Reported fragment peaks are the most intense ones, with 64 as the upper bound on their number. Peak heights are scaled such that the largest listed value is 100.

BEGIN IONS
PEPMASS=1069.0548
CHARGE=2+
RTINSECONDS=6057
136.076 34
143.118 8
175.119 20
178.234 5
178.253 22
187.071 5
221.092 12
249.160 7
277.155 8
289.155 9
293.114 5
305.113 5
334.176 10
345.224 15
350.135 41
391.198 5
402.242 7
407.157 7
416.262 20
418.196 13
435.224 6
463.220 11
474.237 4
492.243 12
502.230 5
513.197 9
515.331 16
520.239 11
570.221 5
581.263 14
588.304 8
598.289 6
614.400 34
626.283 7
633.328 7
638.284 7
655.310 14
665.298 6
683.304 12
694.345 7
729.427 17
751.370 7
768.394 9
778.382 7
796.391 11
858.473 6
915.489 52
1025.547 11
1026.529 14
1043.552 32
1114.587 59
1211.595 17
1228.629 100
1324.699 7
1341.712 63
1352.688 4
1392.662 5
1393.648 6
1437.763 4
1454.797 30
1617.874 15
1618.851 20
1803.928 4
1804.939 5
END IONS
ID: GIYGEYLINAQGEDVVAGIR (99%)
Mods: none
Molecular formula: C95H149N25O31
Calculated monoisotopic mass: 2136.0851 Da
Matched intensity: 81%
Observed mass: 2136.095 Da
Residues whose order the peaks leave open: G1-Y3, G18-I19
Fragment assignments: y12 = 1228.63, y13 = 1341.71, y11 = 1114.59, y9 = 915.49, int. YGE = 350.14, y6 = 614.40, imm Y = 136.08, y10 = 1043.55, y14 = 1454.80, y4 = 416.26, y1 = 175.12, y7 = 729.43, y12-NH3 = 1211.60, y5 = 515.33, y15 = 1617.87, y3 = 345.22, y10-NH3 = 1026.53, a6 = 655.31, b6 = 683.30, int. YG = 221.09, a5 = 492.24, b5 = 520.24, int. IYGE = 463.22, b7 = 796.39, y10-H2O = 1025.55, b3 = 334.18, int. YGEY = 513.20, a7 = 768.39, int. IY = 277.16, a2 = 143.12, int. IY-CO = 249.16, b7-H2O = 778.38, y13-NH3 = 1324.70, b6-H2O = 665.30, y8 = 858.47, b5-H2O = 502.23, b4 = 391.20, y17 isotope = 1804.94, int. GE = 187.07, int. EY = 293.11, y17 = 1803.93, y14-NH3 = 1437.76

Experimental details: Sample from Moorella thermoacetica ATCC 39073. Sample details: strain: ATCC 39073. Peptides were generated by digestion with trypsin. The instrument in this experiment was Orbitrap Fusion Lumos; ions were fragmented by HCD.